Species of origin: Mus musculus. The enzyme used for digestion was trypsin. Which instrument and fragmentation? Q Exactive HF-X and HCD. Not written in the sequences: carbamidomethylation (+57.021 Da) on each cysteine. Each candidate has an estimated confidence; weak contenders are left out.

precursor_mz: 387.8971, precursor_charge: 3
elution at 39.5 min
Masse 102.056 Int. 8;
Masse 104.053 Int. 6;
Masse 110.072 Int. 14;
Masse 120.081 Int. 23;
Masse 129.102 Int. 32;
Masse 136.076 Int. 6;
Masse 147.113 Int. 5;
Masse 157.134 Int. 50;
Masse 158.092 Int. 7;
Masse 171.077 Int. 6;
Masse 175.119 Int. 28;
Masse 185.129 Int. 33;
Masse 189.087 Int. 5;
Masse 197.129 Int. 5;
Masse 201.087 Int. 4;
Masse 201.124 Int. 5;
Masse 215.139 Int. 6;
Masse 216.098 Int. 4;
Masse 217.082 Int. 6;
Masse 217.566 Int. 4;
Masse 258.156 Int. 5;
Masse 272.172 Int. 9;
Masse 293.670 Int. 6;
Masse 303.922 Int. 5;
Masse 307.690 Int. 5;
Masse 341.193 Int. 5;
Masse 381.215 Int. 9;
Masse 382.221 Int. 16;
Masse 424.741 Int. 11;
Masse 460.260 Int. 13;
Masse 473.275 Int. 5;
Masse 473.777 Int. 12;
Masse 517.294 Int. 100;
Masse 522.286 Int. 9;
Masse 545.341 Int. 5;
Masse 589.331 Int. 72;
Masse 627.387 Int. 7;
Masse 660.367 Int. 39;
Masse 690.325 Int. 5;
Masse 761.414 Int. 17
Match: KSYRPELIR
Reliability: 0.98
Runners-up: nothing close
Theoretical neutral mass: 1160.6666 Da
Explained intensity: 30%
Backbone bonds with an ion: 4 of 8
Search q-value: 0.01
From protein: D-aminoacyl-tRNA deacylase 1 (Dtd1, Q9DD18)
Protein's organism: Mus musculus
Measured neutral mass: 1160.669 Da
Labelled peaks: y(8)^2 (517.294), y(1) (175.119), p-NH3^3 (382.221), y(7)^2 (473.777), imm(E) (102.056), y(1)-NH3 (158.092), y(5) (627.387), imm(Y) (136.076)